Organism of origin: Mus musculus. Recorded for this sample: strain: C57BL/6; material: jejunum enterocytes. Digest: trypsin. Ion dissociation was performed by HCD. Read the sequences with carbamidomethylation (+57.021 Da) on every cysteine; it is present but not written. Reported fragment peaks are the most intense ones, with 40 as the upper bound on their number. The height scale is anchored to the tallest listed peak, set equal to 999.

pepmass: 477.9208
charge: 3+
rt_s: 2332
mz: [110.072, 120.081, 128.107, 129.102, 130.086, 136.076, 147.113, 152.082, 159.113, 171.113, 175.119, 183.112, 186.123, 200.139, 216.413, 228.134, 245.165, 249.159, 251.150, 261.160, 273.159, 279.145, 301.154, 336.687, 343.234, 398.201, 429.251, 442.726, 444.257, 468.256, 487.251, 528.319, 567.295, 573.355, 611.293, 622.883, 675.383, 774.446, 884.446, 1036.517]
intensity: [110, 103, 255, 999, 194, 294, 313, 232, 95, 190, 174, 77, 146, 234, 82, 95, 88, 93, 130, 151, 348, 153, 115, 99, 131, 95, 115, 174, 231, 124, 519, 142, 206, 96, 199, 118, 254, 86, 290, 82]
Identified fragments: 147.113 -> y1 +K | 1036.517 -> y8 | 567.295 -> y9^2+ +P | 228.134 -> b2 +NL | 129.102 -> y1-18 | 130.086 -> y1-17 | 200.139 -> a2
Sequence: NLAPTW[Oxidation]EELSKK (0.35)
Precursor neutral mass: 1430.741 Da